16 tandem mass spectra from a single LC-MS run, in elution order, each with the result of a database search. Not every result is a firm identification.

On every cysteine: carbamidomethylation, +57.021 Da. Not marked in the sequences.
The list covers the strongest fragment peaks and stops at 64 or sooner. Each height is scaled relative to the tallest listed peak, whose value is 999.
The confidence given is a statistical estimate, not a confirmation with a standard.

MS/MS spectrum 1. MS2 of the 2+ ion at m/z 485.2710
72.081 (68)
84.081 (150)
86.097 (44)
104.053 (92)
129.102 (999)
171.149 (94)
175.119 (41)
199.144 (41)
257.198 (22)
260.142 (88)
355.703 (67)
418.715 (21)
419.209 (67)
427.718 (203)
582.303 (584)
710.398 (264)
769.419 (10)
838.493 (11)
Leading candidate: MKKPFYR, probability 99%
Error: +0.9 ppm | Bond coverage: 4 of 6
Peak identities: 84.081 -> immonium K-NH3 | 104.053 -> immonium M | 175.119 -> y1 | 260.142 -> b2 | 355.703 -> y5++ | 582.303 -> y4 | 710.398 -> y5 | 838.493 -> y6

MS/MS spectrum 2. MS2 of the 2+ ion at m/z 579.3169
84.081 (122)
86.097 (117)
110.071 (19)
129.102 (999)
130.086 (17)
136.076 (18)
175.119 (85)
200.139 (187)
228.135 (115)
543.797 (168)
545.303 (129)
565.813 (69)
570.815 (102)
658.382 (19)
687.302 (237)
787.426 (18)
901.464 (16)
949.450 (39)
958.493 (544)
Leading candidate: AKGNELAEGIR, probability 99%
Error: -0.7 ppm | Bond coverage: 7 of 10
Peak identities: 84.081 -> immonium K-NH3 | 86.097 -> immonium L/I | 175.119 -> y1 | 200.139 -> b2 | 543.797 -> y10++ | 545.303 -> y5 | 658.382 -> y6 | 787.426 -> y7 | 901.464 -> y8 | 958.493 -> y9

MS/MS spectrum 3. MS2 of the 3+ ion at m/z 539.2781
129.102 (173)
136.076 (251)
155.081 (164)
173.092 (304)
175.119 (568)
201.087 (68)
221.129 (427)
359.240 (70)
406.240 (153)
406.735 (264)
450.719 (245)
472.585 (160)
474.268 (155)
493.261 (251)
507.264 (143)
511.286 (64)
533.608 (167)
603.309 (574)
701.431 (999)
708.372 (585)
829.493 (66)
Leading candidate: AEYKRDHIEDLAR, probability 99%
Error: +0.7 ppm | Bond coverage: 6 of 12
Peak identities: 136.076 -> immonium Y | 173.092 -> a2 | 175.119 -> y1 | 201.087 -> b2 | 359.240 -> y3 | 450.719 -> b7++ | 472.585 -> y11+++ | 474.268 -> y4 | 507.264 -> b8++ | 533.608 -> prec-NH3+++ | 603.309 -> y5 | 708.372 -> y11++

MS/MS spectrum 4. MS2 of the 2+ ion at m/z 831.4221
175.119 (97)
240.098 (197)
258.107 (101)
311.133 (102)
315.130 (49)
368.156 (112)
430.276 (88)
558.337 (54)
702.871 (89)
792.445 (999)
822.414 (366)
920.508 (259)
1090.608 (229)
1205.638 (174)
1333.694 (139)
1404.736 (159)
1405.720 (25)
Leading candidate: EQAGADGLQPHQALAR, probability 99%
Error: +0.9 ppm | Bond coverage: 9 of 15
Peak identities: 175.119 -> y1 | 240.098 -> b2-H2O | 258.107 -> b2 | 311.133 -> b3-H2O | 315.130 -> int. AGAD | 368.156 -> b4-H2O | 430.276 -> y4 | 558.337 -> y5 | 702.871 -> y14++ | 792.445 -> y7 | 822.414 -> prec-H2O++ | 920.508 -> y8 | 1090.608 -> y10 | 1205.638 -> y11 | 1333.694 -> y13 | 1404.736 -> y14

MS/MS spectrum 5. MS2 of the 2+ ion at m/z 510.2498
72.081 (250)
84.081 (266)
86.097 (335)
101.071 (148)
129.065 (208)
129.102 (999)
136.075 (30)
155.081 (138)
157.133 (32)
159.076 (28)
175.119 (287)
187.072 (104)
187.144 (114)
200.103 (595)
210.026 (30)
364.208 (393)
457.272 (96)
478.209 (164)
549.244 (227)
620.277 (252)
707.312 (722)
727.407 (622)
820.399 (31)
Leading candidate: GAALSAAGMDR, probability 99%
Error: -1.5 ppm | Bond coverage: 7 of 10
Peak identities: 86.097 -> immonium L/I | 101.071 -> a2 | 129.065 -> b2 | 159.076 -> int. SA | 175.119 -> y1 | 200.103 -> b3 | 478.209 -> y4 | 549.244 -> y5 | 620.277 -> y6 | 707.312 -> y7 | 820.399 -> y8

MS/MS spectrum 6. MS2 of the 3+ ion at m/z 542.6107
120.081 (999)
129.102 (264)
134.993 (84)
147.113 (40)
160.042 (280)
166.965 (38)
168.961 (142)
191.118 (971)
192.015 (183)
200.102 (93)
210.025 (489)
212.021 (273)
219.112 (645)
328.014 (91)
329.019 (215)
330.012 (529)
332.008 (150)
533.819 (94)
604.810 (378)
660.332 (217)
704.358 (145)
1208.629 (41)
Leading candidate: AFAQGGFADLHQVHK, probability 60%
Peak identities: 120.081 -> immonium F | 129.102 -> y1-H2O | 147.113 -> y1 | 191.118 -> a2 | 200.102 -> int. AQ | 219.112 -> b2 | 604.810 -> y11++ | 660.332 -> y12-NH3++ | 704.358 -> y13++

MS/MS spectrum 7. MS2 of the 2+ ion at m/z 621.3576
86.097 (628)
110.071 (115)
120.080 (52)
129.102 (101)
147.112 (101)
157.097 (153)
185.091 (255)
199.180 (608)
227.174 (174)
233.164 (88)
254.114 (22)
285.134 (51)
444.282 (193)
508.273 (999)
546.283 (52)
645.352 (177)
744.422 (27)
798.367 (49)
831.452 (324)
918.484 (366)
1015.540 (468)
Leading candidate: ILPSSVVNDAVK, probability 99%
Error: -1.7 ppm | Bond coverage: 7 of 11
Peak identities: 86.097 -> immonium L/I | 129.102 -> y1-H2O | 147.112 -> y1 | 157.097 -> int. PS-CO | 185.091 -> int. PS | 199.180 -> a2 | 227.174 -> b2 | 508.273 -> y10++ | 546.283 -> y5 | 645.352 -> y6 | 744.422 -> y7 | 831.452 -> y8 | 918.484 -> y9 | 1015.540 -> y10

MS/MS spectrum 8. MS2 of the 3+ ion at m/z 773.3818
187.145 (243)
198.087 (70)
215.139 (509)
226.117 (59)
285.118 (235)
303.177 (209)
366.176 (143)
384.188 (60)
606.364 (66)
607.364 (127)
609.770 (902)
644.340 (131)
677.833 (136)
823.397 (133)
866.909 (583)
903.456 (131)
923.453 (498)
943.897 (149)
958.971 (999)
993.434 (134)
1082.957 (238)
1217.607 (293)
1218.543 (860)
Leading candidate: GSASVALSYGAHSNLCVNQINR, probability 90%
Error: +0.1 ppm | Bond coverage: 8 of 21
Peak identities: 198.087 -> b3-H2O | 285.118 -> b4-H2O | 384.188 -> b5-H2O | 644.340 -> y5 | 677.833 -> y11++ | 823.397 -> y14++ | 866.909 -> y15++ | 903.456 -> y7 | 923.453 -> y16++ | 958.971 -> y17++ | 1217.607 -> y10

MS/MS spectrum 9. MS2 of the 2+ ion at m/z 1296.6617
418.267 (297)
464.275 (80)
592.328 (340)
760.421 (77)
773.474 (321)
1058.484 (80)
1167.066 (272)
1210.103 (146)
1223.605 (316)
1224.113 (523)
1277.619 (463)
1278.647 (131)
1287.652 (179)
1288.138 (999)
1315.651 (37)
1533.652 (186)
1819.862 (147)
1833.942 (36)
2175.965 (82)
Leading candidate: RGIHQPAPSFADQAGGNDLLETGIK, probability 90%
Error: -0.1 ppm | Bond coverage: 8 of 24
Peak identities: 418.267 -> y4 | 464.275 -> b4 | 592.328 -> b5 | 760.421 -> b7 | 773.474 -> y7 | 1167.066 -> b23++ | 1210.103 -> y24-NH3++ | 1223.605 -> b24++ | 1224.113 -> b24++ isotope | 1277.619 -> b12 | 1287.652 -> prec-H2O++ | 1288.138 -> prec-NH3++ | 1819.862 -> b18

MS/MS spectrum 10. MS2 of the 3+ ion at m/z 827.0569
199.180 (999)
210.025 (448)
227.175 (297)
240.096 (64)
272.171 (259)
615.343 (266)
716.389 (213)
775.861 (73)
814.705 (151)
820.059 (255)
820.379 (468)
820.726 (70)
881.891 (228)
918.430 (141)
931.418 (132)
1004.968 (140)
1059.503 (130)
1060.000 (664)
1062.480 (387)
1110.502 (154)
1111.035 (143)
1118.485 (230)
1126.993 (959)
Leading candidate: LIEDFVTRDGTDNGDDTPLETR, probability 90%
Error: -0.9 ppm | Bond coverage: 7 of 21
Peak identities: 199.180 -> a2 | 227.175 -> b2 | 615.343 -> y5 | 716.389 -> y6 | 881.891 -> y16++ | 931.418 -> y17++ | 1004.968 -> y18++ | 1062.480 -> y19++ | 1118.485 -> y20-NH3++ | 1126.993 -> y20++

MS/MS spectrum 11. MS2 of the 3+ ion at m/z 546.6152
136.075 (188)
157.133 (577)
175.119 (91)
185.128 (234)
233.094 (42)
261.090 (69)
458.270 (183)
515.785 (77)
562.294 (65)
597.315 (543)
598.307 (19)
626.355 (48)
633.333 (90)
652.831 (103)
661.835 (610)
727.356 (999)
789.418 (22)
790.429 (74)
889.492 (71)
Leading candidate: ALMEYDETLRGALR, probability 90%
Error: -0.3 ppm | Bond coverage: 6 of 13
Peak identities: 136.075 -> immonium Y | 157.133 -> a2 | 175.119 -> y1 | 185.128 -> b2 | 233.094 -> int. ME-CO | 261.090 -> int. ME | 458.270 -> y8++ | 515.785 -> y9++ | 597.315 -> y10++ | 652.831 -> y11-H2O++ | 661.835 -> y11++ | 727.356 -> y12++
Likely co-fragmented peptide: RLENLYVLAASQTR [z=3] - 562.294 -> y5 | 626.355 -> b5 | 633.333 -> y6 | 789.418 -> b6

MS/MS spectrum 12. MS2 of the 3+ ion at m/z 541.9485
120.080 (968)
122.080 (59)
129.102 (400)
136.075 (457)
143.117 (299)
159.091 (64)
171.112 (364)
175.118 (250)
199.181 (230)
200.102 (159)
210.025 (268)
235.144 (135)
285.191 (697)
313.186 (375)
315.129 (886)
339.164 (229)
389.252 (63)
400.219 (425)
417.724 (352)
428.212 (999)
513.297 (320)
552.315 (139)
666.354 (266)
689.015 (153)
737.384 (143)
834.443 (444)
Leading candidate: LINMGGGFPANYITR, probability 90%
Error: -0.1 ppm | Bond coverage: 6 of 14
Peak identities: 120.080 -> immonium F | 136.075 -> immonium Y | 175.118 -> y1 | 199.181 -> a2 | 389.252 -> y3 | 417.724 -> y7++ | 552.315 -> y4 | 666.354 -> y5 | 737.384 -> y6 | 834.443 -> y7

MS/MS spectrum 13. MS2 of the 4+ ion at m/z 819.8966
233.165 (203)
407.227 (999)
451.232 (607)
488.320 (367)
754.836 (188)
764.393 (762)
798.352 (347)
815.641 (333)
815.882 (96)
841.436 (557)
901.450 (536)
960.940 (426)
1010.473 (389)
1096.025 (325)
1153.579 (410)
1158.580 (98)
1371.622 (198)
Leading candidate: FLGEHWACELQHSPLDVVAWHGSNVPYK, probability 90%
Error: -1.2 ppm | Bond coverage: 9 of 27
Peak identities: 233.165 -> a2 | 407.227 -> y3 | 451.232 -> y8++ | 754.836 -> b12++ | 764.393 -> y7 | 798.352 -> b13++ | 815.641 -> prec-NH3++++ | 841.436 -> y15++ | 901.450 -> y8 | 960.940 -> b16++ | 1010.473 -> b17++ | 1158.580 -> y10 | 1371.622 -> b11

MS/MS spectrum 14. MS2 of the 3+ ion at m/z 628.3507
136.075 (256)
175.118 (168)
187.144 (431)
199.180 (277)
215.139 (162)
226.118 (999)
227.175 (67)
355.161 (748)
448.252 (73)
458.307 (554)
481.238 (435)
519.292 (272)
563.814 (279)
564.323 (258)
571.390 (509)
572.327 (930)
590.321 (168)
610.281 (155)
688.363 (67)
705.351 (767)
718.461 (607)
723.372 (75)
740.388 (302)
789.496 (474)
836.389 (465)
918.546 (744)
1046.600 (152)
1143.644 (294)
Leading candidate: QVGNVEIPQEAFLAVLR, probability 99%
Error: -0.5 ppm | Bond coverage: 8 of 16
Peak identities: 175.118 -> y1 | 226.118 -> int. PQ | 355.161 -> int. PQE | 458.307 -> y4 | 481.238 -> b5-NH3 | 563.814 -> y10-NH3++ | 571.390 -> y5 | 572.327 -> y10++ | 610.281 -> b6-NH3 | 718.461 -> y6 | 723.372 -> b7-NH3 | 740.388 -> b7 | 789.496 -> y7 | 918.546 -> y8 | 1046.600 -> y9 | 1143.644 -> y10

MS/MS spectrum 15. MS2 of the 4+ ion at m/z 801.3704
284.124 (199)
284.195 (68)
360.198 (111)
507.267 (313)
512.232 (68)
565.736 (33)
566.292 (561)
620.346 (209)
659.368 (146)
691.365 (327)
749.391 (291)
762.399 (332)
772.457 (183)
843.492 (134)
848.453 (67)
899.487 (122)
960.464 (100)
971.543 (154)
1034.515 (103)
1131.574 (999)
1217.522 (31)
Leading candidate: AIVAGASCVMMGSMFAGTEEAPGEVELFQGR, probability 90%
Error: -2.4 ppm | Bond coverage: 9 of 30
Peak identities: 284.124 -> int. PGE | 284.195 -> b3 | 360.198 -> y3 | 507.267 -> y4 | 512.232 -> int. PGEVE | 566.292 -> y10++ | 620.346 -> y5 | 749.391 -> y6 | 848.453 -> y7 | 960.464 -> b10 | 1034.515 -> y9 | 1131.574 -> y10

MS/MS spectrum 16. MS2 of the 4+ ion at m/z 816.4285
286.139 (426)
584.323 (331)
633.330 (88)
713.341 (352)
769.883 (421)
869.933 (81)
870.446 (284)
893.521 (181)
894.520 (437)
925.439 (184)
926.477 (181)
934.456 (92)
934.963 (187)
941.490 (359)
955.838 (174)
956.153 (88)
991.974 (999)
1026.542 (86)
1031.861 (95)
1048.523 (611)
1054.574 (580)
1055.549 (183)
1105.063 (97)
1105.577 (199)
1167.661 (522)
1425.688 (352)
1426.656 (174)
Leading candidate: GLDLSPTKELLIDESLIGWKEYEMEVVR, probability 90%
Error: +0.2 ppm | Bond coverage: 12 of 27
Peak identities: 286.139 -> b3 | 584.323 -> b11++ | 633.330 -> y5 | 713.341 -> y11++ | 769.883 -> y12++ | 869.933 -> y14++ | 925.439 -> y7 | 926.477 -> y23+++ | 934.456 -> y15++ | 934.963 -> y15++ isotope | 941.490 -> b9 | 991.974 -> y16++ | 1048.523 -> y17++ | 1054.574 -> b10 | 1105.063 -> y18++ | 1167.661 -> b11 | 1425.688 -> y11

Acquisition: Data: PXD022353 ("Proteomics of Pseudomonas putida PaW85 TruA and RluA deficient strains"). Species of origin: Pseudomonas putida KT2440. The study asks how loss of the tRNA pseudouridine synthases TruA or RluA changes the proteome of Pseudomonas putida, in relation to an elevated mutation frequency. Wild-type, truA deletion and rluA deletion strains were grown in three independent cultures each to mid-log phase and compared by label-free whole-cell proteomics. Experimental condition: strain: PaW85 (KT2440 isogenic); material: whole cells; genotype: truA deletion; medium: M9 glucose + casamino acids; time: mid-log phase. The proteins underwent trypsin digestion. The measurements were made on LTQ Orbitrap XL.